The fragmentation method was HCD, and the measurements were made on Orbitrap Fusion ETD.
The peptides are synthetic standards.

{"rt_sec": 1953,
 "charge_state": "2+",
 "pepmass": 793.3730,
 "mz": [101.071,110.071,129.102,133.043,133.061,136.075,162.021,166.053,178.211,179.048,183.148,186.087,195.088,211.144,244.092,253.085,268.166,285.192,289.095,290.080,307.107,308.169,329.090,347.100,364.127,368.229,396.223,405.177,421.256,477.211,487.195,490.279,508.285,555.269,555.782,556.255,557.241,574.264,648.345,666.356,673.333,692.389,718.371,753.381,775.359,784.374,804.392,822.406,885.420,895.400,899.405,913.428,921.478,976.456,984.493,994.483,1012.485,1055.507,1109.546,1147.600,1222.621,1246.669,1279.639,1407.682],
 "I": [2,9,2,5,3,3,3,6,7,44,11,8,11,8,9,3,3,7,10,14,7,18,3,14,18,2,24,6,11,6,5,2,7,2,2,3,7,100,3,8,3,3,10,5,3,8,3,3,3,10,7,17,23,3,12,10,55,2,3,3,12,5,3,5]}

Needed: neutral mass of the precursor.
Multiplying (m/z − 1.00728) by 2 gives a neutral mass of 1584.731 Da.

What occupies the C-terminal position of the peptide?
Cysteine, i.e. C.

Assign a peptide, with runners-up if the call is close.
GHILSGTSC[Carbamidomethyl]VPLGQC[Carbamidomethyl]
Estimated probability: 0.99
Other possibilities: none

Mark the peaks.
* 101.071 = imm. Q
* 110.071 = imm. H
* 133.043 = imm. C(cam)
* 179.048 = y_1+
* 183.148 = int. PL-CO
* 186.087 = int. GQ
* 195.088 = b_2+
* 211.144 = int. PL
* 268.166 = int. PLG
* 289.095 = y_2-H2O+
* 290.080 = y_2-NH3+
* 307.107 = y_2+
* 308.169 = b_3+
* 347.100 = y_3-NH3+
* 364.127 = y_3+
* 396.223 = int. PLGQ
* 421.256 = b_4+
* 477.211 = y_4+
* 490.279 = b_5-H2O+
* 508.285 = b_5+
* 555.269 = b_11++
* 557.241 = y_5-NH3+
* 574.264 = y_5+
* 648.345 = b_7-H2O+
* 666.356 = b_7+
* 673.333 = y_6+
* 753.381 = b_8+
* 784.374 = precursor-H2O++
* 885.420 = a_9+
* 895.400 = b_9-H2O+
* 913.428 = b_9+
* 984.493 = a_10+
* 994.483 = b_10-H2O+
* 1012.485 = b_10+
* 1109.546 = b_11+
* 1222.621 = b_12+
* 1279.639 = b_13+
* 1407.682 = b_14+

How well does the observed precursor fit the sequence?
With a calculated m/z of 793.3767, the error comes to -4.7 ppm.

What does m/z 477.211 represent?
What appears at m/z 477.211 is y_4+, namely the last 4 residues (LGQC), charge 1+.